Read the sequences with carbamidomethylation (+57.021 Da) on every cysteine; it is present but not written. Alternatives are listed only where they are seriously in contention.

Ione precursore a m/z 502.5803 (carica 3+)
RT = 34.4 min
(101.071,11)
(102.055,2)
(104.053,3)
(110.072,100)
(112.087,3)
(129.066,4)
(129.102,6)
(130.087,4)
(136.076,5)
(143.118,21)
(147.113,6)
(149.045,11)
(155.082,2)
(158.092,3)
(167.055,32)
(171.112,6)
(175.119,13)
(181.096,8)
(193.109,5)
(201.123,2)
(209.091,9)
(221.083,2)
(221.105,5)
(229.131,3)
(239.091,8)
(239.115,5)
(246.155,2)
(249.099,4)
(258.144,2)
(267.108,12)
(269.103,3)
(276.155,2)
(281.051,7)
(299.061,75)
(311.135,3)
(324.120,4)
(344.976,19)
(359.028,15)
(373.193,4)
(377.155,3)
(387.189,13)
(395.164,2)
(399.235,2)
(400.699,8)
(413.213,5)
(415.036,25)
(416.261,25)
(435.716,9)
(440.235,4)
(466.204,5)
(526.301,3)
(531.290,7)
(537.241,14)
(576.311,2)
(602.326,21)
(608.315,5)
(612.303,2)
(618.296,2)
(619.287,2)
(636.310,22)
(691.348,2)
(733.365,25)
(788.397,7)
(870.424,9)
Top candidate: HEQAAVHMADGLAR
Certainty: 0.99
Modified residues: none
Chemical formula: C62H100N22O20S
Monoisotopic mass: 1504.7205 Da
Precursor mass error: -0.9 ppm
Explained intensity: 54%
Cleavages seen: 11 of 13
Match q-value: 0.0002
Peak annotations: y1 at 175.12; y2 at 246.16; y4 at 416.26; y5 at 531.29; y6 at 602.33; y7 at 733.37; y8 at 870.42; y8++ at 435.72; b2 at 267.11; b3 at 395.16; b4 at 466.20; b5 at 537.24; b6 at 636.31; b7++ at 387.19; y1-NH3 at 158.09; y2-NH3 at 229.13; y4-NH3 at 399.24; b2-H2O at 249.10; b3-H2O at 377.16; b6-H2O at 618.30; b6-NH3 at 619.29; a2 at 239.12; a6 at 608.32; internal-AV-CO at 143.12; internal-AV at 171.11; Q immonium at 101.07; E immonium at 102.06; M immonium at 104.05; H immonium at 110.07; R-NH3 immonium at 112.09

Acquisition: Digest: trypsin. Mass spectrometer: Q Exactive HF. Fragmentation method: HCD.